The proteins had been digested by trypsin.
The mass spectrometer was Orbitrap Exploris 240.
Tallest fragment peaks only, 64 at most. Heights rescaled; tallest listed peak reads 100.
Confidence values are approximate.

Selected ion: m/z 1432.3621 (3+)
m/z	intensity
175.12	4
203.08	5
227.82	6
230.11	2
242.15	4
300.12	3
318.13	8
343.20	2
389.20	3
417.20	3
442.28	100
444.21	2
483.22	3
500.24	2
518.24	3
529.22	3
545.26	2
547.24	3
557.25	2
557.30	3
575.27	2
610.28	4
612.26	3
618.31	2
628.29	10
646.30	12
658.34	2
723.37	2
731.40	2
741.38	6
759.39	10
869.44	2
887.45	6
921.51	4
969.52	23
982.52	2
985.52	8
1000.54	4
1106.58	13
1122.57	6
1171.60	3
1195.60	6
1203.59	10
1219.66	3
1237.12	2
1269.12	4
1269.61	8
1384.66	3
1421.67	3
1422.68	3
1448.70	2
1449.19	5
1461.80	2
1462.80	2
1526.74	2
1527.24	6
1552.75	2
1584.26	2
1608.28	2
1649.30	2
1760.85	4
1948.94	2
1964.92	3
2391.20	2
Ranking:
  TTDVTGAIQLQDGVEMVMPGDNVEM(ox)SVELIHPIAMDPGLR: 50%
  TTDVTGAIQLQDGVEMVM(ox)PGDNVEMSVELIHPIAMDPGLR: 40%
Same sequence; the site is what is uncertain.
Precursor neutral mass: 4294.064 Da
Explained peaks under the best match:
442.28	y4
969.52	y9
1106.58	y10
646.30	b7
759.39	b8
628.29	b7-H2O
1203.59	y22++
318.13	b3
1269.61	y23++ isotope
1527.24	y28++ isotope
741.38	b8-H2O
887.45	b9
203.08	internal AM
1269.12	y23++
1000.54	b10
175.12	y1
242.15	internal IQ
1219.66	y11
1171.60	y22-CH4SO++
300.12	b3-H2O
612.26	internal PGDNVE
518.24	b5
483.22	internal PGDNV
417.20	b4
389.20	a4
557.30	y5
618.31	a7
731.40	y13++
982.52	b10-H2O
1448.70	y26++
1462.80	y13 isotope
1526.74	y28++
500.24	b5-H2O
1237.12	y23-CH4SO++
869.44	b9-H2O
343.20	internal TGAI
1584.26	y29++
230.11	internal TGA
1461.80	y13
557.25	b6-H2O
575.27	b6